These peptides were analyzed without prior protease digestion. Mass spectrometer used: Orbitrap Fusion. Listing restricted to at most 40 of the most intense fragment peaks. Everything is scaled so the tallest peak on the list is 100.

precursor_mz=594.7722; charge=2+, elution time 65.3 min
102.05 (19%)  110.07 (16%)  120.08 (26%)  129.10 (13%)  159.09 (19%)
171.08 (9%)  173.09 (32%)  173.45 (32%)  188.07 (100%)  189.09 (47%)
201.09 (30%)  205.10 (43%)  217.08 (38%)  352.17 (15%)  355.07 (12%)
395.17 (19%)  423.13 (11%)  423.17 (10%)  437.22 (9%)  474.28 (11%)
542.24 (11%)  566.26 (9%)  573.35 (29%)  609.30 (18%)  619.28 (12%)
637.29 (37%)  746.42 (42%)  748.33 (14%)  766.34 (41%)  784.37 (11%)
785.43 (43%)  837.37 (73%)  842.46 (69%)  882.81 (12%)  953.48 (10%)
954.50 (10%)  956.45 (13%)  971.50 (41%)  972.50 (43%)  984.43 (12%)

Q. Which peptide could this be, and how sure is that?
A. AEELGHEAFW - 99%

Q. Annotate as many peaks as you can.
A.
102.05 → imm(E)
110.07 → imm(H)
120.08 → imm(F)
159.09 → imm(W)
173.09 → a2
201.09 → b2
205.10 → y1
352.17 → y2
395.17 → int. GHEA
437.22 → int. ELGH
609.30 → a6
619.28 → b6-H2O
637.29 → b6
748.33 → b7-H2O
766.34 → b7
837.37 → b8
956.45 → a9
984.43 → b9
Another precursor seems to contribute: SEEGPDVLRW [z=2] - b2 217.08, y3 474.28, y4 573.35, y6 785.43, y7 842.46